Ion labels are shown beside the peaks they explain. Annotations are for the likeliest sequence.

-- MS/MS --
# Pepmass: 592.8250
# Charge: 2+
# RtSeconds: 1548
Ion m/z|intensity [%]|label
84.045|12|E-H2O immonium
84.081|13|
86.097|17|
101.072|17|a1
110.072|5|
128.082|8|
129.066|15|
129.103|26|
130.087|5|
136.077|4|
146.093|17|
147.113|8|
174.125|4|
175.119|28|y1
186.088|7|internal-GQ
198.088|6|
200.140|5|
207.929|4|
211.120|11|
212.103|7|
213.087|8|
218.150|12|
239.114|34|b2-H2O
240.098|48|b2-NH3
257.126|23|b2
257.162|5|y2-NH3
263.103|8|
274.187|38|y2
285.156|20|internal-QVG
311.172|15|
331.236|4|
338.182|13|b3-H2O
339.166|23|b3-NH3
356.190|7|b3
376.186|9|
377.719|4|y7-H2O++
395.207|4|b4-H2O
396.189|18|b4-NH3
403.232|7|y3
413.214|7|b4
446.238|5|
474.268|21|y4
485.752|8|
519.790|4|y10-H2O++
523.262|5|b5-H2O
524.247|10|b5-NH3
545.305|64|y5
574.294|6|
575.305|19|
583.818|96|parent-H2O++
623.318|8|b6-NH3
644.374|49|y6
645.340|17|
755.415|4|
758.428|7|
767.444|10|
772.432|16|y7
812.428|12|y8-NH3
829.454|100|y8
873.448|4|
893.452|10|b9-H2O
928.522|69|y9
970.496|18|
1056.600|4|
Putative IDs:
1) QQVGQVAAEVR (near certain)
PTMs: none; Mass error: +3.8 ppm; Cleavages seen: 9 of 10; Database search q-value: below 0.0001; Measured neutral mass: 1183.635 Da
Looks chimeric with: QSPDIAQGVDR, charge 2, m/z 593.30; its peaks: y4 446.24, y5 574.29, y8 873.45, y9 970.50

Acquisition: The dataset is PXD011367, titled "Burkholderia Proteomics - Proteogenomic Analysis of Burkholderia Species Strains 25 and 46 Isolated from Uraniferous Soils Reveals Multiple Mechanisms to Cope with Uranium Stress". Species of origin: Burkholderia sp. H5.7(2011). The sample: strain: SRS-46; genome: SAMN08567954; material: cells; treatment: untreated (no uranium); dose: 0 µM uranium; time: 1 day; medium: 4 M medium with 0.04% yeast extract. The protease here was trypsin. Analysis was carried out on Q Exactive.